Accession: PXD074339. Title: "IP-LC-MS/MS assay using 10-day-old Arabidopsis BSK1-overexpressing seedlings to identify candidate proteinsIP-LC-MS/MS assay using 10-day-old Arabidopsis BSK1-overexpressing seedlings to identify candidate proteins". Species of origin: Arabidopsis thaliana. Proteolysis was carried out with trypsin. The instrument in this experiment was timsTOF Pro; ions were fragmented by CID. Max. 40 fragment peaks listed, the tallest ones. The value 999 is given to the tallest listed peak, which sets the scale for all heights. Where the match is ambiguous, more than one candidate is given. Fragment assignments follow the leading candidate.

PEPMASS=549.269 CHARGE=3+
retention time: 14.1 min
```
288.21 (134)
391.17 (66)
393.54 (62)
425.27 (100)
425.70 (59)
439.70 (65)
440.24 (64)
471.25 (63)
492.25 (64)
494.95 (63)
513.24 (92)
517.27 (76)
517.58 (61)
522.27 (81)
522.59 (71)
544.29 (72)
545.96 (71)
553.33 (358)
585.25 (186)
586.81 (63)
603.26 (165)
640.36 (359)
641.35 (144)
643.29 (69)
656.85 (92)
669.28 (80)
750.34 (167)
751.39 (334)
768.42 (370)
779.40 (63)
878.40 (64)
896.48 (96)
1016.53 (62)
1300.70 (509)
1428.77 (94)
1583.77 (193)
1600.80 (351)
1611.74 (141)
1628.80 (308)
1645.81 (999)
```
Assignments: 1645.81 -> p, 1300.70 -> y10, 768.42 -> y6, 640.36 -> y5, 553.33 -> y4, 751.39 -> y6-NH3, 585.25 -> b4-H2O, 750.34 -> b5, 603.26 -> b4, 288.21 -> y2, 425.27 -> y3, 896.48 -> y7, 1428.77 -> y11, 522.27 -> y8^2, 439.70 -> b6^2, 440.24 -> y7-NH3^2, 878.40 -> b6, 586.81 -> y9^2
Proposed peptide: (cam)-C(cam)QKEFQQSQHLR
Probability correct: 50%
Also possible: C(cam)QK(cam)EFQQSQHLR 20%
Same sequence; the site is what is uncertain.
Precursor neutral mass: 1644.785 Da